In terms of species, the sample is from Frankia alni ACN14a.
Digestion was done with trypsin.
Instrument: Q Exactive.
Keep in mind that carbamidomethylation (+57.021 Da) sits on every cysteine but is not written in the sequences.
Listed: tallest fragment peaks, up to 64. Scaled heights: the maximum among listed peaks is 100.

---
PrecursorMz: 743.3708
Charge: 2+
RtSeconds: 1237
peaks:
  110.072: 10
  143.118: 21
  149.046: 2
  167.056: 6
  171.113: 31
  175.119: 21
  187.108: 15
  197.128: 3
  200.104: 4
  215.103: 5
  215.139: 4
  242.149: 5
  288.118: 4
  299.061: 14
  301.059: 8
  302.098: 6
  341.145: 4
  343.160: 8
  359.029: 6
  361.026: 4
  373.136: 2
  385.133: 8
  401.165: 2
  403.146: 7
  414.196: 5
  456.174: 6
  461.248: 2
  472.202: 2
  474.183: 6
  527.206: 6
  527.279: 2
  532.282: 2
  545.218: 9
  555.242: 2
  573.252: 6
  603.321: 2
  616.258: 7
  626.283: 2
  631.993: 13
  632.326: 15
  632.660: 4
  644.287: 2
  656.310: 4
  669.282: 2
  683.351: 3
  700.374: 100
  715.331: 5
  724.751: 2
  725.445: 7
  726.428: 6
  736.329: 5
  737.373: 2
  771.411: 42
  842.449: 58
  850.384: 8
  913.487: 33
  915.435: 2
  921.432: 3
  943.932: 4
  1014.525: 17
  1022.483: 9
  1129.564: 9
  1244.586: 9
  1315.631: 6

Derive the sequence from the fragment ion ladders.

The precursor has m/z 743.3708 and charge 2+, which gives a neutral mass of 1484.727 Da.

Reading the y ions from the C-terminus, with water plus a proton (19.018) as the start:
y1 175.119: +156.101 = R
y? 461.248: +286.129 = unidentified residues
y? 532.282: +71.034 = A
y? 603.321: +71.039 = A
y? 700.374: +97.053 = P
y? 771.411: +71.037 = A
y? 842.449: +71.038 = A
y? 913.487: +71.038 = A
y? 1014.525: +101.038 = T
y? 1129.564: +115.039 = D
y? 1244.586: +115.022 = D
y? 1315.631: +71.045 = A
The last y ion falls 170.10 short of MH+, which corresponds to a gap consistent with A + V, or G + L/I

Starting from a proton (1.007), the b series reads from the N-terminus:
b2 171.113: +170.106 = a gap consistent with A + V, or G + L/I
b3 242.149: +71.036 = A
b5 472.202: +230.053 = possibly D + D
b6 573.252: +101.050 = T
b7 644.287: +71.035 = A
b8 715.331: +71.044 = A

Result: [gap 170.106]ADDTAAAPAA[gap 286.129]R, incomplete where a mass is shown.

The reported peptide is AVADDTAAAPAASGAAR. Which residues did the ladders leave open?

Gap 170.106 -> AV (170.106)
Gap 286.129 -> SGAA (286.128)
Total: 1484.722 Da calculated, 1484.727 Da from the precursor.

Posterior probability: 0.99
Annotation: 143.118 -> a2, 171.113 -> b2, 175.119 -> y1, 200.104 -> internal-GAA, 242.149 -> b3, 288.118 -> internal-DTA, 302.098 -> internal-ADD, 401.165 -> internal-VADD, 403.146 -> internal-ADDT, 461.248 -> y5, 472.202 -> b5, 532.282 -> y6, 555.242 -> b6-H2O, 573.252 -> b6, 603.321 -> y7, 626.283 -> b7-H2O, 644.287 -> b7, 683.351 -> y8-NH3, 700.374 -> y8, 715.331 -> b8, 771.411 -> y9, 842.449 -> y10, 913.487 -> y11, 1014.525 -> y12, 1129.564 -> y13, 1244.586 -> y14, 1315.631 -> y15